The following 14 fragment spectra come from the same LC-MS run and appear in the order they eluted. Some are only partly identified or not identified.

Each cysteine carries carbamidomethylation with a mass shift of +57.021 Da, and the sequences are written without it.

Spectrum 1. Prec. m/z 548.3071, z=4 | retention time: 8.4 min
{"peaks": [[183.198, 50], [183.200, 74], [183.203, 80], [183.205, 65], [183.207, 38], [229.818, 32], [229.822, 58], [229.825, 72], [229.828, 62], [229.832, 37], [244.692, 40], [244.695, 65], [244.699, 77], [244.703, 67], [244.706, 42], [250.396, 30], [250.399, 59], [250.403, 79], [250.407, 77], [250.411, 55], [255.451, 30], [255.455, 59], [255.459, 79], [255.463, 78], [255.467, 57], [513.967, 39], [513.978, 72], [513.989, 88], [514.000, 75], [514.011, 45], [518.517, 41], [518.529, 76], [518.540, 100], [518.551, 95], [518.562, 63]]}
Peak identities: no ion series assigned
Candidate peptides: no confident match

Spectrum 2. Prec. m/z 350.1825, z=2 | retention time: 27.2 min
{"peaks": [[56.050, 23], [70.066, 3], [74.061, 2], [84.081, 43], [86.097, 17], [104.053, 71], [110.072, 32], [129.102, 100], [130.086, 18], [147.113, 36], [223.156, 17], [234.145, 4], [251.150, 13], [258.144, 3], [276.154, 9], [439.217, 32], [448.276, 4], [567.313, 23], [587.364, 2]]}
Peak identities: 147.113: y1 +K, 251.150: b2 +HL, 439.217: b4 +MG, 129.102: y1-H2O, 130.086: y1-NH3, 223.156: a2, 84.081: immonium K-NH3, 86.097: immonium L/I, 104.053: immonium M, 110.072: immonium H
Candidate peptides:
* HLMGGGK (0.50)

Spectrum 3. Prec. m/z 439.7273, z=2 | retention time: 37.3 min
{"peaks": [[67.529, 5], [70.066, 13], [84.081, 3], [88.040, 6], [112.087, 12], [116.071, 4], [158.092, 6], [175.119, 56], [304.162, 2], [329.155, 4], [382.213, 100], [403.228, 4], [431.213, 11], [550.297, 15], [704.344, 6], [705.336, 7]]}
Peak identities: 175.119: y1 +R, 304.162: y2 +E, 403.228: y3 +V, 550.297: y4 +F, 382.213: y6^2 +GR, 329.155: b3 +DGR, 704.344: b6 +FVE, 158.092: y1-NH3, 88.040: a1, 431.213: precursor-NH3^2, 112.087: immonium R-NH3
Candidate peptides:
* DGRFVER (0.90)

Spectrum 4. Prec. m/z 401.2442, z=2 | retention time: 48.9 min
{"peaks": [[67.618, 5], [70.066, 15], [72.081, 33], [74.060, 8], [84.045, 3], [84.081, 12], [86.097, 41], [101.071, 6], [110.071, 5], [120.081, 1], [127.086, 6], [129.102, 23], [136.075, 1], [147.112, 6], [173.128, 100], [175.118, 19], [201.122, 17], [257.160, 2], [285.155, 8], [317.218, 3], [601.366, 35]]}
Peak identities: no ion series assigned
Candidate peptides: no peptide assigned

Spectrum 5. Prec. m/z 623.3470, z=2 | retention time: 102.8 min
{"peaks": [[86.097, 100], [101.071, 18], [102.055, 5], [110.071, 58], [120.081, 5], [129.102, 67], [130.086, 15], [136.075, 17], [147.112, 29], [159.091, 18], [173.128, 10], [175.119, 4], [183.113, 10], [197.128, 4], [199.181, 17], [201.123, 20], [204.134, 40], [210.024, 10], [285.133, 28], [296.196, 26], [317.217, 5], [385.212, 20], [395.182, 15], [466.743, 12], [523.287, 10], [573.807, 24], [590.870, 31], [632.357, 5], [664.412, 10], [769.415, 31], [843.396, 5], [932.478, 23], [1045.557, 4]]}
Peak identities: 147.112: y1 +K, 204.134: y2 +G, 317.217: y3 +I, 632.357: y6 +DVT, 769.415: y7 +H, 385.212: y7^2, 932.478: y8 +Y, 466.743: y8^2, 1045.557: y9 +L, 523.287: y9^2, 573.807: y10^2 +T, 201.123: b2 +VT, 129.102: y1-H2O, 130.086: y1-NH3, 183.113: b2-H2O, 296.196: b3-H2O, 173.128: a2, 86.097: immonium L/I, 110.071: immonium H, 136.075: immonium Y
Candidate peptides:
* VTLYHDVTIGK (0.99)

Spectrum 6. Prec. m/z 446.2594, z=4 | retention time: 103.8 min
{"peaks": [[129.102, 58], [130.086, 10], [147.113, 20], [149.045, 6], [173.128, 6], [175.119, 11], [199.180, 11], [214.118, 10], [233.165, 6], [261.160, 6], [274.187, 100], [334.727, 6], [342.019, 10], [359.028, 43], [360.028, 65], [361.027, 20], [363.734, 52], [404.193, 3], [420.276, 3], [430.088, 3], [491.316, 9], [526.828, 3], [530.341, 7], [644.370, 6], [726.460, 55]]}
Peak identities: 175.119: y1 +R, 530.341: y5, 726.460: y7 +PV, 363.734: y7^2, 420.276: y8^2 +I, 491.316: y10^2 +AA, 526.828: y11^2 +A, 214.118: int(AAA)
Candidate peptides:
* TKEELEAAAIPVKVAGR (0.50)
* TKEELAEAAIPVKVAGR (0.35)

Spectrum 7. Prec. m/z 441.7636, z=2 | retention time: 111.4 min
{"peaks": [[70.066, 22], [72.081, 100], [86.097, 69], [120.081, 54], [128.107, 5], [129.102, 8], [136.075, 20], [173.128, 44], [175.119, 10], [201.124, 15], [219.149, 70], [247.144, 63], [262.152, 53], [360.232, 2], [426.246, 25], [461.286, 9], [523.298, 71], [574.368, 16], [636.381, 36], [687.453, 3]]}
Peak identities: 175.119: y1 +R, 426.246: y4 +PGP, 523.298: y5 +P, 262.152: y5^2, 636.381: y6 +L, 247.144: b2 +FV, 360.232: b3 +L, 219.149: a2, 70.066: immonium P, 72.081: immonium V, 86.097: immonium L/I, 120.081: immonium F
Candidate peptides:
* FVLPPGPR (0.75)

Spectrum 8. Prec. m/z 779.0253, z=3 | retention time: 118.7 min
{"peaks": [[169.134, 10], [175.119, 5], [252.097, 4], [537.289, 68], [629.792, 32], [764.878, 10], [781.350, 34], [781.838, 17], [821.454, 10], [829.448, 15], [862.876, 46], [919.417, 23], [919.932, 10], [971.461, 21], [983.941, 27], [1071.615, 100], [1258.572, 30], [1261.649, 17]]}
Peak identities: no ion series assigned
Candidate peptides: no peptide assigned

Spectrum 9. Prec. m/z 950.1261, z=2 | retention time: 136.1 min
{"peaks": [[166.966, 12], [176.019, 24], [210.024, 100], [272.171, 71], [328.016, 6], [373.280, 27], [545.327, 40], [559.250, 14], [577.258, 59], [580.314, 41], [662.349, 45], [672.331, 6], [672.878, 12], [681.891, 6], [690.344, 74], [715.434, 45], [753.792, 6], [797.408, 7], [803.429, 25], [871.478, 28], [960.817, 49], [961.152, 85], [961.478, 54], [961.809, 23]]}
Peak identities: no ion series assigned
Candidate peptides: none found

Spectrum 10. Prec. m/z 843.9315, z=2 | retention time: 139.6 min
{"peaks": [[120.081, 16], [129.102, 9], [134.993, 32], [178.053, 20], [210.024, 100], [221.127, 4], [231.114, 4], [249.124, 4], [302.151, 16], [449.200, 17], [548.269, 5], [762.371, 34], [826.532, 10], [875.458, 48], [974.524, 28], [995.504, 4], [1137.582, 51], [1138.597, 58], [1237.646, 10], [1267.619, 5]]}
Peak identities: no ion series assigned
Candidate peptides: no confident match
Part of the spectrum fits: FTAEVYVLSKEEGGR, 2+, precursor 842.93. Ions: 249.124: b2, 449.200: b4, 548.269: b5, 762.371: y7, 875.458: y8, 974.524: y9, 1137.582: y10

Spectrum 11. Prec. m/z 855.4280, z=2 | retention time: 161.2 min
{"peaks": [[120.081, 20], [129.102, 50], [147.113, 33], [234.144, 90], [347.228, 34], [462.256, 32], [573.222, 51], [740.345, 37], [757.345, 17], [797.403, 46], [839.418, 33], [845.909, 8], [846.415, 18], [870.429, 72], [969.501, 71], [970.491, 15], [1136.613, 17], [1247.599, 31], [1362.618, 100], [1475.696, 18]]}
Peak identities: no ion series assigned
Candidate peptides: unassigned

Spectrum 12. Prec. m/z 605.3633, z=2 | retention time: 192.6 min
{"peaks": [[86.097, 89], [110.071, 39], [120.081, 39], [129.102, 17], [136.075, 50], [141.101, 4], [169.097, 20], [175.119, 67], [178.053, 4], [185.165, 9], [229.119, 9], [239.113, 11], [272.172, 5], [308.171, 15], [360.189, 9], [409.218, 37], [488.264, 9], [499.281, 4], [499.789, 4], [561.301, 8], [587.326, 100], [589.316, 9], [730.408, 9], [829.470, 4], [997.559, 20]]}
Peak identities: no ion series assigned
Candidate peptides: no peptide assigned

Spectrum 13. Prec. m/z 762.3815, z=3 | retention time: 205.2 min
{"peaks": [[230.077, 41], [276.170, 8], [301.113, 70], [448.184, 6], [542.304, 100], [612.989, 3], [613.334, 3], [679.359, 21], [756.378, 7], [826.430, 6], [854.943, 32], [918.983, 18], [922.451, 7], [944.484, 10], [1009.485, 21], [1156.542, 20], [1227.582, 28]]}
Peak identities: no ion series assigned
Candidate peptides: not identified

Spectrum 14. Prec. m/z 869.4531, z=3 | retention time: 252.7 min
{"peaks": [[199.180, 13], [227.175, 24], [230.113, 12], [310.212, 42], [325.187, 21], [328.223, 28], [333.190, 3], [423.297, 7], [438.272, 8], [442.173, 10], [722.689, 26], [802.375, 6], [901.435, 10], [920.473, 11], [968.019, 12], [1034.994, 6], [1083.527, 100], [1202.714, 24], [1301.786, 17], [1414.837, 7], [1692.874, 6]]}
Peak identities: 333.190: y2 +WK, 1692.874: y14, 920.473: y15^2 +F, 1034.994: y18^2 +GGD, 1083.527: y19^2 +P, 227.175: b2 +LL, 328.223: b3 +T, 310.212: b3-H2O, 423.297: b4-H2O, 199.180: a2
Candidate peptides:
* LLTLPGGDFPVSLESEFRDSIWK (0.90)
Likely co-fragmented peptide: NPILVTALNPIIGYLK, 2+, precursor 870.03. Ions: 325.187: b3, 438.272: b4, 1202.714: y11, 1301.786: y12

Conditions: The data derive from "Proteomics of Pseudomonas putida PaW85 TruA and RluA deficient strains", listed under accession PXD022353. The biological material was derived from Pseudomonas putida KT2440. Conditions of this sample: strain: PaW85 (KT2440 isogenic); material: whole cells; genotype: rluA deletion; medium: M9 glucose + casamino acids; time: mid-log phase. Enzyme: trypsin. Instrument: LTQ Orbitrap XL.